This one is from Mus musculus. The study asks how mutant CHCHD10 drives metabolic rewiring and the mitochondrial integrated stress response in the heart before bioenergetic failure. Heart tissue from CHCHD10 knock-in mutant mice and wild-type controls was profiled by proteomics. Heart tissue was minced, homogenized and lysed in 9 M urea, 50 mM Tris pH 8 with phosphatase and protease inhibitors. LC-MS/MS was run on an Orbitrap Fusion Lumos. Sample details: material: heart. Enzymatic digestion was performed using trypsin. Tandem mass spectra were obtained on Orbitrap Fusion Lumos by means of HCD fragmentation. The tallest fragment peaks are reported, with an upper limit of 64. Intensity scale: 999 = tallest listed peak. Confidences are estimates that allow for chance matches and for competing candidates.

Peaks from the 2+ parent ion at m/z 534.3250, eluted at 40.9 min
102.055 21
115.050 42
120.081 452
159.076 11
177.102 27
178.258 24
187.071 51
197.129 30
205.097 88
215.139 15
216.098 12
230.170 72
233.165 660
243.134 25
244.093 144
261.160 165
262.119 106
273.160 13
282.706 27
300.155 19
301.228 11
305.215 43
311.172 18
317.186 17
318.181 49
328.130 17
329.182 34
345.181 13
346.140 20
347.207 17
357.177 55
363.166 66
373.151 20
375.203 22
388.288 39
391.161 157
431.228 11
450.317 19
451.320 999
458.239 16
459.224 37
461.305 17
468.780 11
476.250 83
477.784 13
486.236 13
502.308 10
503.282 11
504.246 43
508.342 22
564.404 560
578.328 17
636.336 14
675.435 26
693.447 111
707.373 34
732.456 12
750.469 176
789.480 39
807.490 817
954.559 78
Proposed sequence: IFGGEIK[+304.2071], high
Mods: a TMTpro tag on K7 | Calculated monoisotopic mass: 1066.6347 Da | Matched intensity: 89% | Protein: Protein disulfide-isomerase (P4hb, P09103) | Position in protein: 250-256 | Observed mass: 1066.635 Da | Residues whose order the peaks leave open: none
Identified fragments:
102.055 21 immonium E
115.050 42 int(GG)
120.081 452 immonium F
159.076 11 int(GE-CO)
177.102 27 int(FG-CO)
178.258 24 n/a
187.071 51 int(GE)
197.129 30 n/a
205.097 88 int(FG)
215.139 15 int(EI-CO)
216.098 12 n/a
230.170 72 n/a
233.165 660 a2
243.134 25 int(EI)
244.093 144 int(GGE)
261.160 165 b2
262.119 106 int(FGG)
273.160 13 n/a
282.706 27 n/a
300.155 19 int(GEI)
301.228 11 n/a
305.215 43 cleaved tag
311.172 18 n/a
317.186 17 n/a
318.181 49 b3
328.130 17 n/a
329.182 34 n/a
345.181 13 n/a
346.140 20 n/a
347.207 17 a4
357.177 55 int(GGEI)
363.166 66 n/a
373.151 20 n/a
375.203 22 b4
388.288 39 n/a
391.161 157 int(FGGE)
431.228 11 n/a
450.317 19 n/a
451.320 999 y1
458.239 16 n/a
459.224 37 n/a
461.305 17 n/a
468.780 11 y6-H2O++
476.250 83 a5
477.784 13 y6++
486.236 13 b5-H2O
502.308 10 n/a
503.282 11 n/a
504.246 43 b5
508.342 22 n/a
564.404 560 y2
578.328 17 n/a
636.336 14 n/a
675.435 26 y3-H2O
693.447 111 y3
707.373 34 n/a
732.456 12 y4-H2O
750.469 176 y4
789.480 39 y5-H2O
807.490 817 y5
954.559 78 y6